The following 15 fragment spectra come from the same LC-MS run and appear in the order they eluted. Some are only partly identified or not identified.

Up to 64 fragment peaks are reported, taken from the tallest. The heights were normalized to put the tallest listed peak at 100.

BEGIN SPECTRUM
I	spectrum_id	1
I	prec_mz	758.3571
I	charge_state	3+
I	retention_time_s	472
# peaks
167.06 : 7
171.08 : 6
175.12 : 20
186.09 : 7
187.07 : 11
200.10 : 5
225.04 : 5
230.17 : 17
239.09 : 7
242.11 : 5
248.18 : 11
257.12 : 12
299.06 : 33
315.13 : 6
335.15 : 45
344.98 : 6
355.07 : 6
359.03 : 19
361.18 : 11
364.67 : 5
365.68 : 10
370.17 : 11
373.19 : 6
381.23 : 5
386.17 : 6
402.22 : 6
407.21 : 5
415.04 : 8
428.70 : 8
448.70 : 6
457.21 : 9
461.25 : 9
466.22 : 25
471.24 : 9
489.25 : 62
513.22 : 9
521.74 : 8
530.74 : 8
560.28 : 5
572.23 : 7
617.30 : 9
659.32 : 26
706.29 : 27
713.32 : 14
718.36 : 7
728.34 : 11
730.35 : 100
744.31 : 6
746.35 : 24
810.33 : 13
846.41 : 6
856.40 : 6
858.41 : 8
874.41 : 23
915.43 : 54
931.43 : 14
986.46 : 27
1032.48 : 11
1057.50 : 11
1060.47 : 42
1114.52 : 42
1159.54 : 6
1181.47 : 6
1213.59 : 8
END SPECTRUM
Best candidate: [TMT6plex]-DGSP[Oxidation]GSQGEVGAAGQP[Oxidation]GAQGER [likely]
Annotation:
- 730.35: y7
- 489.25: b3
- 915.43: y9
- 1060.47: b9
- 1114.52: y12
- 986.46: y10
- 659.32: b5
- 746.35: b6
- 874.41: b7
- 175.12: y1
- 230.17: cleaved tag
- 931.43: b8
- 713.32: y7-17
- 257.12: internal-AGQ
- 187.07: internal-GE
- 728.34: b6-18
- 1057.50: y11
- 370.17: internal-AGQP[Oxidation]
- 1032.48: a9
- 361.18: y3
- 365.68: y7(2+)
- 461.25: a3
- 617.30: y6
- 471.24: b3-18
- 1213.59: y13
- 858.41: y8
- 572.23: internal-P[Oxidation]GSQGE
- 718.36: a6
- 186.09: internal-QG
- 846.41: a7
- 171.08: internal-P[Oxidation]G
- 402.22: b2
- 856.40: b7-18
- 315.13: internal-QGE
- 1159.54: b10
- 386.17: internal-P[Oxidation]GSQ
- 242.11: internal-QP[Oxidation]
- 560.28: y5
- 200.10: internal-AQ

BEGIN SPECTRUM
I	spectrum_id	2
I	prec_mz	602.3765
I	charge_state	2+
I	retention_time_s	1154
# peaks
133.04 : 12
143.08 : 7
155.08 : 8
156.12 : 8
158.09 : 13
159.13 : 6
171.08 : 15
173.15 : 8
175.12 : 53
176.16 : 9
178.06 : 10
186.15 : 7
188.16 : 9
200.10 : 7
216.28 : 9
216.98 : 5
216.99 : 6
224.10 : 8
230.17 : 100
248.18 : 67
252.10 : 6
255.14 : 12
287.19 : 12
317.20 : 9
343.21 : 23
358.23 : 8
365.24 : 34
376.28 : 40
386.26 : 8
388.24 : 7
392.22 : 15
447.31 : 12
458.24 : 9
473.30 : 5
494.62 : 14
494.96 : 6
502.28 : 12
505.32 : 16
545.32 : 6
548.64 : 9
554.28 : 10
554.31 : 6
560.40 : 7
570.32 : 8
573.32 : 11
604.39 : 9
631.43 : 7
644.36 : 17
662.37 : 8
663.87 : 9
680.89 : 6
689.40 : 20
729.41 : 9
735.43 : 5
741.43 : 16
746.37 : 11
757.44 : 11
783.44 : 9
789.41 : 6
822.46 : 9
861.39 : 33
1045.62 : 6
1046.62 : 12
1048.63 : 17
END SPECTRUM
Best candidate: [TMT6plex]-SANAALAK[TMT6plex] [very likely]
Annotation:
- 230.17: cleaved tag
- 376.28: y1
- 644.36: b5
- 447.31: y2
- 502.28: b3
- 573.32: b4
- 757.44: b6
- 317.20: b1
- 560.40: y3
- 388.24: b2
- 631.43: y4
- 545.32: a4

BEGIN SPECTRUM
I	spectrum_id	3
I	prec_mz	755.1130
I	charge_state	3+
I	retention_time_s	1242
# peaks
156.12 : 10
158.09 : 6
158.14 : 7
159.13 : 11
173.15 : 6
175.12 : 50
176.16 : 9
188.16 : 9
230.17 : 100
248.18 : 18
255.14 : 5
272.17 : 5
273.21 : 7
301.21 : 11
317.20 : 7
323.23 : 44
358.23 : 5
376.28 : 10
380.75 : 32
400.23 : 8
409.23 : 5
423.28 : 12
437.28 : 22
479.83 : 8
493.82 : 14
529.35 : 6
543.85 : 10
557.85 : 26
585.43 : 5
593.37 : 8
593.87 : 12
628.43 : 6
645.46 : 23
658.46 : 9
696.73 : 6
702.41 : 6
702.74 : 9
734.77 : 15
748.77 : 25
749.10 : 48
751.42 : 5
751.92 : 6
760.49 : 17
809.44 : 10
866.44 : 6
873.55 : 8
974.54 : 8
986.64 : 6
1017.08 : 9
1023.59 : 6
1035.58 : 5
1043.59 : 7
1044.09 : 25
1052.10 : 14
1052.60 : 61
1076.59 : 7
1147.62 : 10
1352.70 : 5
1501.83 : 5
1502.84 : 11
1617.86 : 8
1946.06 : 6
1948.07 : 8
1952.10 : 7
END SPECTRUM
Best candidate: [TMT6plex]-AK[TMT6plex]SQLQASNDDLK[TMT6plex]R via the M+2 peak [near certain]
Annotation:
- 230.17: cleaved tag
- 175.12: y1
- 749.10: precursor-17(3+) 13C
- 323.23: y3(2+)
- 380.75: y4(2+)
- 557.85: b6(2+)
- 748.77: precursor-17(3+)
- 645.46: y3
- 437.28: b4(2+)
- 760.49: y4
- 493.82: b5(2+)
- 593.87: b7(2+) 13C
- 301.21: b1
- 1502.84: b10 13C
- 1147.62: y8
- 658.46: b2
- 593.37: b7(2+)
- 873.55: b4
- 1076.59: y7
- 273.21: a1
- 751.92: b10(2+) 13C
- 986.64: b5
- 628.43: y3-17
- 158.09: y1-17
- 1501.83: b10
- 751.42: b10(2+)

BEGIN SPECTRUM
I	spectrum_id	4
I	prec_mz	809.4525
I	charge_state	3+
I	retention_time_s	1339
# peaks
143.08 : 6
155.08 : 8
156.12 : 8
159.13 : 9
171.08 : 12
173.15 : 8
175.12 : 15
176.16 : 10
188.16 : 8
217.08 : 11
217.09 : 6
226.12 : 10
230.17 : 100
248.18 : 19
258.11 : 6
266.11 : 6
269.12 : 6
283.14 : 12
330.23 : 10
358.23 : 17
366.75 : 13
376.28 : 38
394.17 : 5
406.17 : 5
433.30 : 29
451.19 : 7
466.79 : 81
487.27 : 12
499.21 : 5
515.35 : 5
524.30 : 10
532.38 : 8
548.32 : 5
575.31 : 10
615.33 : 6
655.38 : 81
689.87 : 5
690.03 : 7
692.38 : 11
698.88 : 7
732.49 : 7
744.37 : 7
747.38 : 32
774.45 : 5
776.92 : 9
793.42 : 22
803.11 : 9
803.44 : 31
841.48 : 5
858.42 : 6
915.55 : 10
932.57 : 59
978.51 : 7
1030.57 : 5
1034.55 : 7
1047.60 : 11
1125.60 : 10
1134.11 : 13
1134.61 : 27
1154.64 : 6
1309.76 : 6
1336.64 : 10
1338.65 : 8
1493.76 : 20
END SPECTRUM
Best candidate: [TMT6plex]-QEQENYK[TMT6plex]N[Deamidated]AESLRK[TMT6plex] via the M+1 peak [very likely]
Annotation:
- 230.17: cleaved tag
- 466.79: y6(2+)
- 932.57: y6
- 376.28: y1
- 747.38: b8(2+)
- 803.44: precursor-17(3+)
- 1493.76: b8
- 358.23: b1
- 366.75: y4(2+)
- 487.27: b2
- 1047.60: y7
- 915.55: y6-17
- 524.30: y7(2+)
- 330.23: a1
- 803.11: precursor-18(3+)
- 532.38: y2
- 732.49: y4
- 744.37: b4
- 858.42: b5
- 615.33: b3
- 258.11: internal-EQ
- 515.35: y2-17
- 689.87: b7(2+)
- 1030.57: y7-17
- 841.48: y10(2+)

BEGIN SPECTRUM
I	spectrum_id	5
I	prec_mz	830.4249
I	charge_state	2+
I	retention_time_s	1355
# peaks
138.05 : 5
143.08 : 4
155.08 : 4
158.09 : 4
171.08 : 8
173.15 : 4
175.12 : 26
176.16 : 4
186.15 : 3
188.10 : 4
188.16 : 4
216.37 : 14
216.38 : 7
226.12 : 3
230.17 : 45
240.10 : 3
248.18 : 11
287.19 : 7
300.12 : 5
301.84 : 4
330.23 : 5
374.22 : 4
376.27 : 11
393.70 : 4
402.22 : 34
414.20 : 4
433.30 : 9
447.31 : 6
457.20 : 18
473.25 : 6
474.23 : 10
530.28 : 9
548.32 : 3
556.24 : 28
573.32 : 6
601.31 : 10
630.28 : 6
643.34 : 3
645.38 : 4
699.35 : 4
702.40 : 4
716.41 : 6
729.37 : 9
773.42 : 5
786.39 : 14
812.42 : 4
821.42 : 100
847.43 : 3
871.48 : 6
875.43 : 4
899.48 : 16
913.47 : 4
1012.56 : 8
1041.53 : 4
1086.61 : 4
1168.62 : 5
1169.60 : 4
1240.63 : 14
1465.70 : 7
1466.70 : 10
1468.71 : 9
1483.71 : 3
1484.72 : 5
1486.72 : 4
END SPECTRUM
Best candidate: [TMT6plex]-GDAGAQGLIGMPGER via the M+2 peak [very likely]
Annotation:
- 230.17: cleaved tag
- 402.22: b2
- 175.12: y1
- 899.48: b8
- 786.39: b7
- 1466.70: b14-17
- 601.31: b5
- 729.37: b6
- 530.28: b4
- 1012.56: b9
- 287.19: b1
- 871.48: a8
- 473.25: b3
- 573.32: a5
- 158.09: y1-17
- 374.22: a2

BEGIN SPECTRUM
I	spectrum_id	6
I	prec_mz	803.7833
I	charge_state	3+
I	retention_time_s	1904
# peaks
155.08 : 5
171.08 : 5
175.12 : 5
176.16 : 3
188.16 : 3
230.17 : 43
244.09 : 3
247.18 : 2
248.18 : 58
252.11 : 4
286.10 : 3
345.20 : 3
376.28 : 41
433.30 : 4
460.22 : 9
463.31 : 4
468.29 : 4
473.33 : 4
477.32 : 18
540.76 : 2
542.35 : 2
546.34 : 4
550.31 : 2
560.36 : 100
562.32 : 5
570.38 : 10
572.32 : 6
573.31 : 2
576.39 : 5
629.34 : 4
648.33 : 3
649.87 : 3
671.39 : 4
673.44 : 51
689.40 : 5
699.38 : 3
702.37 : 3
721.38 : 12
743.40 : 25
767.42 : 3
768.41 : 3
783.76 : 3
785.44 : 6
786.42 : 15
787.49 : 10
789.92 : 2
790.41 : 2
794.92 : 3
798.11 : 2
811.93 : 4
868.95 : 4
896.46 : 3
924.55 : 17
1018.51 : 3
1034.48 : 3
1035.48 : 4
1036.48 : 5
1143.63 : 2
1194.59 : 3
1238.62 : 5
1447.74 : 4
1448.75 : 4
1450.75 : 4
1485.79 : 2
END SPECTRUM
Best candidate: [TMT6plex]-TPLRPFSDNIN[Deamidated]HNPVTK[TMT6plex] [very likely]
Annotation:
- 673.44: y4
- 230.17: cleaved tag
- 376.28: y1
- 743.40: b11(2+)
- 477.32: y2
- 924.55: y6
- 787.49: y5
- 572.32: b8(2+)
- 576.39: y3
- 811.93: b12(2+)
- 629.34: b9(2+)
- 868.95: b13(2+)
- 1450.75: y11-18
- 798.11: precursor-17(3+)
- 1485.79: b11
- 1143.63: b8

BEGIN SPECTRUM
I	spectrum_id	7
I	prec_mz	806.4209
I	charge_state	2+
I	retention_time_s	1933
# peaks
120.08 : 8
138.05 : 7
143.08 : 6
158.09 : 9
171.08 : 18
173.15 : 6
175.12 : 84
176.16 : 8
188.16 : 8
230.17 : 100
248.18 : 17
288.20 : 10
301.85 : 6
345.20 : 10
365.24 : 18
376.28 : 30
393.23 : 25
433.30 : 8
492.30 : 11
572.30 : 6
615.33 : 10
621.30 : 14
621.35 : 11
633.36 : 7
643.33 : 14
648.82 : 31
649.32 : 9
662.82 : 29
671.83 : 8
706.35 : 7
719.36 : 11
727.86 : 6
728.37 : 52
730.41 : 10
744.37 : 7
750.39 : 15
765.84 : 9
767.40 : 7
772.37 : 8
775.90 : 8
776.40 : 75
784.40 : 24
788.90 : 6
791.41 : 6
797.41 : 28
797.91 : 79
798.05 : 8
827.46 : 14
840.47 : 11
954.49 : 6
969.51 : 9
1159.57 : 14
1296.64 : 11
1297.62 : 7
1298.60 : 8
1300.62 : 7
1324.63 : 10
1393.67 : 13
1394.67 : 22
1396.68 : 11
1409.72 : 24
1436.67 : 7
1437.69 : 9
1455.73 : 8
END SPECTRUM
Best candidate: [TMT6plex]-YVEEVTGASHIR + a sodium ion in place of a proton (+21.982 Da) (site open) [very likely]
Annotation:
- 230.17: cleaved tag
- 175.12: y1
- 797.91: precursor-17(2+)
- 662.82: b10(2+)
- 797.41: precursor-18(2+)
- 393.23: b1
- 365.24: a1
- 643.33: b3
- 840.47: y8
- 719.36: b11(2+)
- 492.30: b2
- 1296.64: a10
- 1324.63: b10
- 615.33: a3
- 288.20: y2
- 969.51: y9
- 158.09: y1-17
- 772.37: b4
- 744.37: a4

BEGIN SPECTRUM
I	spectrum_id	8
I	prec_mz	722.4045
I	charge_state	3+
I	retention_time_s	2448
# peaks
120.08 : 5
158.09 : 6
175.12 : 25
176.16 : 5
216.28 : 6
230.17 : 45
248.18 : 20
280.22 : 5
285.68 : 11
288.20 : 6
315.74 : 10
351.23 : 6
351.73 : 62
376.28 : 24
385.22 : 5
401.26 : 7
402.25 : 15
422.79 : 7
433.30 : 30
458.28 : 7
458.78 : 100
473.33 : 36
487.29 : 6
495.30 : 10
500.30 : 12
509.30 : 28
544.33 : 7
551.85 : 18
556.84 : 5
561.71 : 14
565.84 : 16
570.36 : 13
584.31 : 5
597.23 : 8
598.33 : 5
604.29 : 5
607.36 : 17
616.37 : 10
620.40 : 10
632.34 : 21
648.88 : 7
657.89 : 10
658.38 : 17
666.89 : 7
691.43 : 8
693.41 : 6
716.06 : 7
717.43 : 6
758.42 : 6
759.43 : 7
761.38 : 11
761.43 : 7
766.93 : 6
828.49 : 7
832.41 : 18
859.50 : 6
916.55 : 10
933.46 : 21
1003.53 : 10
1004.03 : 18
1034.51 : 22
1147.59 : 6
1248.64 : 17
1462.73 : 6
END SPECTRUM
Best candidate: [TMT6plex]-K[TMT6plex]DVN[Deamidated]TLTTAETENLR via the M+1 peak [very likely]
Annotation:
- 458.78: b4(2+)
- 351.73: b2(2+)
- 230.17: cleaved tag
- 509.30: b5(2+)
- 175.12: y1
- 1034.51: y9
- 632.34: y5
- 933.46: y8
- 832.41: y7
- 1248.64: y11
- 658.38: b8-17(2+)
- 607.36: b7-18(2+)
- 565.84: b6(2+)
- 402.25: y3
- 500.30: b5-18(2+)
- 761.38: y6
- 916.55: b4
- 657.89: b8-18(2+)
- 616.37: b7(2+)
- 716.06: precursor-18(3+)
- 666.89: b8(2+)
- 401.26: b3(2+)
- 766.93: b10(2+)
- 693.41: b9-18(2+)
- 1462.73: y13
- 288.20: y2
- 1147.59: y10
- 158.09: y1-17
- 758.42: b10-17(2+)
- 556.84: b6-18(2+)
- 385.22: y3-17

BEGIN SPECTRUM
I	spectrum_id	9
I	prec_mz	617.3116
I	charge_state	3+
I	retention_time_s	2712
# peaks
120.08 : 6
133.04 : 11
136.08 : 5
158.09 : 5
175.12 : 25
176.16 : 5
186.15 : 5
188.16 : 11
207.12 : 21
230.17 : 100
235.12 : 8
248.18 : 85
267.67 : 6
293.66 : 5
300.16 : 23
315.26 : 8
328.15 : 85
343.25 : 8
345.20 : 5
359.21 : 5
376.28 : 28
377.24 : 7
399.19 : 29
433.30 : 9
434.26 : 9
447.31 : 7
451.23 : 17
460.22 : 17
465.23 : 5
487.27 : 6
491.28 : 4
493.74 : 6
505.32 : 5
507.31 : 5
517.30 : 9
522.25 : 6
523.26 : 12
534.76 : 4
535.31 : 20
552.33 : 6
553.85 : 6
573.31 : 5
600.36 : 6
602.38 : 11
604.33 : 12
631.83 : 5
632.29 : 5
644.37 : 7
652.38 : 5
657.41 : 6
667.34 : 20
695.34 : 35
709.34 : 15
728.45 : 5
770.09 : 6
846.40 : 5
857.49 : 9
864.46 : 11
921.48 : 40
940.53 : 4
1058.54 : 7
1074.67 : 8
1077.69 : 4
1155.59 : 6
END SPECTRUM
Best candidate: [TMT6plex]-ILGGSAEM[Oxidation]HWAYNR [very likely]
Annotation:
- 230.17: cleaved tag
- 175.12: y1
- 709.34: y5
- 523.26: y4
- 857.49: b7
- 343.25: b1
- 315.26: a1
- 657.41: b5
- 136.08: Y immonium
- 728.45: b6
- 846.40: y6
- 158.09: y1-17
- 940.53: b8-64

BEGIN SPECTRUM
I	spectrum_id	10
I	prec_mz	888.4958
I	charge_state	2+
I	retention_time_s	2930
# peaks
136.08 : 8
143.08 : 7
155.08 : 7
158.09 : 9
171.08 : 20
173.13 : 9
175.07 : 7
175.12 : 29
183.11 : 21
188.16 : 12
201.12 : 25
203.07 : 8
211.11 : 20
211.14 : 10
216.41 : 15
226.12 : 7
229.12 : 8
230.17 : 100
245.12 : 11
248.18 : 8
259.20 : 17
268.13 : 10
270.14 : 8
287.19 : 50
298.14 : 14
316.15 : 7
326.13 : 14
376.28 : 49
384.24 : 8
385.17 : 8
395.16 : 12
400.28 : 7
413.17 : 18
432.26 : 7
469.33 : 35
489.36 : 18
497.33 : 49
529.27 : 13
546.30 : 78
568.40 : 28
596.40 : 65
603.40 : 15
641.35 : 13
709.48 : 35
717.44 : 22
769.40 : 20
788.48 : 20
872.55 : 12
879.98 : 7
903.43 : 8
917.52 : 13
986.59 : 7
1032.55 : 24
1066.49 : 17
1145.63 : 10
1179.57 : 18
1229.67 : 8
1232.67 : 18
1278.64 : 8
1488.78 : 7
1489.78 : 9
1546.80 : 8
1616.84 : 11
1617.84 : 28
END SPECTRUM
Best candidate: [TMT6plex]-GPLVIYNQDNGISR via the M+1 peak [very likely]
Annotation:
- 230.17: cleaved tag
- 546.30: y5
- 596.40: b4
- 287.19: b1
- 497.33: b3
- 469.33: a3
- 709.48: b5
- 175.12: y1
- 568.40: a4
- 201.12: internal-IS
- 183.11: internal-IS-18
- 1179.57: y10
- 1066.49: y9
- 259.20: a1
- 529.27: y5-17
- 872.55: b6
- 245.12: y2-17
- 211.14: internal-PL
- 1489.78: y13 13C
- 158.09: y1-17
- 173.13: internal-IS-28
- 903.43: y8
- 1229.67: b9
- 136.08: Y immonium
- 1278.64: y11
- 384.24: b2
- 432.26: y4
- 1488.78: y13
- 986.59: b7

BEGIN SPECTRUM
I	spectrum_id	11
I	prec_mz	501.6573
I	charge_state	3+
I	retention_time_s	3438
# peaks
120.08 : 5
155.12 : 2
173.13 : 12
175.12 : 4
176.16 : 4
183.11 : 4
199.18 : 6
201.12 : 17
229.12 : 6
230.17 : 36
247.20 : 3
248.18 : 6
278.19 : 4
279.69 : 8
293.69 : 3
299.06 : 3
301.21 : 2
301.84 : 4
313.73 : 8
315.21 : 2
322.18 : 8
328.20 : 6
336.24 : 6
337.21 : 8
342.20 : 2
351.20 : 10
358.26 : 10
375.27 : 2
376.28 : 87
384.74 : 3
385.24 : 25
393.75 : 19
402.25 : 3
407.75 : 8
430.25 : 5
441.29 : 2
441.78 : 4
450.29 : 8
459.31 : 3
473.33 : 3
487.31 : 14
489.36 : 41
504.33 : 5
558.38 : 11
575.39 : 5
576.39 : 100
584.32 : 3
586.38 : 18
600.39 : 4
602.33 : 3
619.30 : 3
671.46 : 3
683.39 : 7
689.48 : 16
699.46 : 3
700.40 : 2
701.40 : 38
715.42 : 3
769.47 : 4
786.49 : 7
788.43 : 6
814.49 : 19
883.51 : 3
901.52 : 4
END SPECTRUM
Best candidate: K[TMT6plex]EVDLLSLK[TMT6plex] [likely] / [TMT6plex]-KEVDLLSLK[TMT6plex] [long shot]
Localization is not certain.
Annotation under the best match:
- 576.39: y3
- 376.28: y1
- 489.36: y2
- 701.40: b4
- 230.17: cleaved tag
- 814.49: b5
- 586.38: b3
- 201.12: internal-LS
- 689.48: y4
- 487.31: b2
- 173.13: internal-LS-28
- 558.38: a3
- 358.26: y1-18
- 351.20: b4(2+)
- 279.69: y3-18(2+)
- 450.29: y6-18(2+)
- 407.75: b5(2+)
- 786.49: a5
- 683.39: b4-18
- 229.12: internal-EV
- 336.24: y4-18(2+)
- 183.11: internal-LS-18
- 671.46: y4-18
- 459.31: a2
- 293.69: b3(2+)
- 342.20: b4-18(2+)

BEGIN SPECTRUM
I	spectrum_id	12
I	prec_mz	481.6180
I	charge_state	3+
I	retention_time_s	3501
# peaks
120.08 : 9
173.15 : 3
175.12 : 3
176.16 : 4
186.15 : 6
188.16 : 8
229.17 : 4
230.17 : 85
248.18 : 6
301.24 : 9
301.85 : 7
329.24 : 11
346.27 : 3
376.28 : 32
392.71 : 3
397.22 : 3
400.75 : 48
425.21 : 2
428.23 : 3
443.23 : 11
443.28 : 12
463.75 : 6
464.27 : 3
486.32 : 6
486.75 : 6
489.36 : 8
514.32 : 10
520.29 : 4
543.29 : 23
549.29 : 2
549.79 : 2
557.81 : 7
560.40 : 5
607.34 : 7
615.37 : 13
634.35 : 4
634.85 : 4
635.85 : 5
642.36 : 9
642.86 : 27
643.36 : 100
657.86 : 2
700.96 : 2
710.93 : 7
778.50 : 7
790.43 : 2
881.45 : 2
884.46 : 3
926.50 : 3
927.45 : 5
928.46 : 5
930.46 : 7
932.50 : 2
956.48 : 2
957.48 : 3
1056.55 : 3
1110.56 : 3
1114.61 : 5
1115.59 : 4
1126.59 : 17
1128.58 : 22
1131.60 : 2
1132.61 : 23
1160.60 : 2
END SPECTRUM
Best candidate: unassigned

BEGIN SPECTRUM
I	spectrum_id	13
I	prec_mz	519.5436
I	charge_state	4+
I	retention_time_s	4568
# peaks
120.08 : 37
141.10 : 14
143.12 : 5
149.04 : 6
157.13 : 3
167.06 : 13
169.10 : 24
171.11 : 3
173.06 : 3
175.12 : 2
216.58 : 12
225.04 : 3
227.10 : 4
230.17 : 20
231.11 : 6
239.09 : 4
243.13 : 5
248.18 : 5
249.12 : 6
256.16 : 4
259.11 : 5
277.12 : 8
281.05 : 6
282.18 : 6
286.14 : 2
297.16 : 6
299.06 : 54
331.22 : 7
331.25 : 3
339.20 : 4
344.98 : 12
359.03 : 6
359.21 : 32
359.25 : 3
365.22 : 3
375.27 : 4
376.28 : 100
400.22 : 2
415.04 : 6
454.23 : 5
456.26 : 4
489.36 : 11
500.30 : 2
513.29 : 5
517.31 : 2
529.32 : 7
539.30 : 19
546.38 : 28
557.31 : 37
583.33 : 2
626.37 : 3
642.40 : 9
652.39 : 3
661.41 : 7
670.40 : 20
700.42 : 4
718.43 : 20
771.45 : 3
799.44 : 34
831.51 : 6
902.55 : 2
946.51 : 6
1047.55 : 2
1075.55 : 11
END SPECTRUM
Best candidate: [TMT6plex]-EPTIEFEPALGDGLK[TMT6plex] via the M+1 peak [near certain]
Annotation:
- 376.28: y1
- 557.31: b3
- 120.08: F immonium
- 799.44: b5
- 359.21: b1
- 546.38: y3
- 169.10: internal-PA
- 670.40: b4
- 718.43: y5
- 230.17: cleaved tag
- 539.30: b3-18
- 141.10: internal-PA-28
- 489.36: y2
- 1075.55: b7
- 642.40: a4
- 277.12: internal-EF
- 661.41: y4
- 331.22: a1
- 529.32: a3
- 831.51: y6
- 282.18: internal-PAL
- 946.51: b6
- 249.12: internal-EF-28
- 143.12: internal-LG-28
- 454.23: internal-PALGD
- 259.11: internal-EF-18
- 243.13: internal-IE
- 456.26: b2
- 339.20: internal-PALG
- 700.42: y5-18
- 227.10: internal-EP
- 173.06: internal-GD
- 771.45: a5
- 359.25: y1-17
- 171.11: internal-LG
- 652.39: b4-18
- 286.14: internal-LGD
- 500.30: y8(2+)
- 902.55: y7
- 1047.55: a7

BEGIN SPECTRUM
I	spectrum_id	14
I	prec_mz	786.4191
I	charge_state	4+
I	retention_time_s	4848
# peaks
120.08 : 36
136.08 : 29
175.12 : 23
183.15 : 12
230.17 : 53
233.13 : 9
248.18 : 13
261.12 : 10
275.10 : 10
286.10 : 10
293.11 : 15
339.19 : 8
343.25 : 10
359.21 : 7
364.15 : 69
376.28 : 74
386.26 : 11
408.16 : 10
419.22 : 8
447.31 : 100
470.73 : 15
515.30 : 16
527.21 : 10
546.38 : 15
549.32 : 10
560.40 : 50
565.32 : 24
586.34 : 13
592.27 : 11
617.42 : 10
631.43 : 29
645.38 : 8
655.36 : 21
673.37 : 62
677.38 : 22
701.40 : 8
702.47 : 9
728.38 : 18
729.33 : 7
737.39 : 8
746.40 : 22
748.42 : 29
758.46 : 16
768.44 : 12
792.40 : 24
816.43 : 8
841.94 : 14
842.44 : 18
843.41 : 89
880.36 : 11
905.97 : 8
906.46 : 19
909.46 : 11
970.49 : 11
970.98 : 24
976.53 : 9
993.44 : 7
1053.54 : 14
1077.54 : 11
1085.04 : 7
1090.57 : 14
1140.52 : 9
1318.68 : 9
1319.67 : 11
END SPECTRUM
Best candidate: [TMT6plex]-LTQENFDLQHQVQELDSANAALAK[TMT6plex] via the M+1 peak [likely] / [TMT6plex]-LTQENFDLQHQVQELDSAN[Deamidated]AALAK[TMT6plex] [long shot]
Annotation under the best match:
- 447.31: y2
- 376.28: y1
- 230.17: cleaved tag
- 560.40: y3
- 120.08: F immonium
- 631.43: y4
- 792.40: b11(2+)
- 970.98: b14(2+) 13C
- 906.46: b13(2+) 13C
- 728.38: b10(2+)
- 842.44: b12(2+) 13C
- 841.94: b12(2+)
- 1090.57: y18(2+)
- 1077.54: b7
- 970.49: b14(2+)
- 343.25: b1
- 976.53: y16(2+)
- 1318.68: b9
- 702.47: y5
- 905.97: b13(2+)
- 701.40: b4

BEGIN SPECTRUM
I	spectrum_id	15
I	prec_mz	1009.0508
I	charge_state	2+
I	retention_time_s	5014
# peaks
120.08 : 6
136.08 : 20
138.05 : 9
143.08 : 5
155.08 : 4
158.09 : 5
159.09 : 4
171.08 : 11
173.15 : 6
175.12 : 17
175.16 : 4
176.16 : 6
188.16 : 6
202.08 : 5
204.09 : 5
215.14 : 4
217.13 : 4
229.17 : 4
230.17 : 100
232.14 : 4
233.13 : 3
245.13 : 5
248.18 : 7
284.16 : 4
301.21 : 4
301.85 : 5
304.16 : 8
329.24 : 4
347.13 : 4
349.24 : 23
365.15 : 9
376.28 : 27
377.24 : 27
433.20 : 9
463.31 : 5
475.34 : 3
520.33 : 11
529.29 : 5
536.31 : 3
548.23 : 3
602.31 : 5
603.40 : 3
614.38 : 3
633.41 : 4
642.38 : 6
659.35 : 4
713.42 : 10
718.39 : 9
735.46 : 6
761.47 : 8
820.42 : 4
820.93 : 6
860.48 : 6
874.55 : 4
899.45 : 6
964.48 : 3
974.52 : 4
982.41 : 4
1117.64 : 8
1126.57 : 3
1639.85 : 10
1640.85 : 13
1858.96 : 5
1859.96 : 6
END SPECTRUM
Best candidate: [TMT6plex]-FPFYDLVK[TMT6plex]DEER via the M+1 peak [near certain]
Annotation:
- 230.17: cleaved tag
- 377.24: b1
- 349.24: a1
- 136.08: Y immonium
- 175.12: y1
- 1640.85: y11 13C
- 1639.85: y11
- 433.20: y3
- 1117.64: y7
- 304.16: y2
- 120.08: F immonium
- 820.93: y11(2+) 13C
- 899.45: b5
- 158.09: y1-17
- 820.42: y11(2+)
- 548.23: y4

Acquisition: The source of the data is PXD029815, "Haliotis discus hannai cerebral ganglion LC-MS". Sampled organism(s): Haliotis discus hannai. The proteins underwent trypsin digestion. Instrument: LTQ FT, HCD.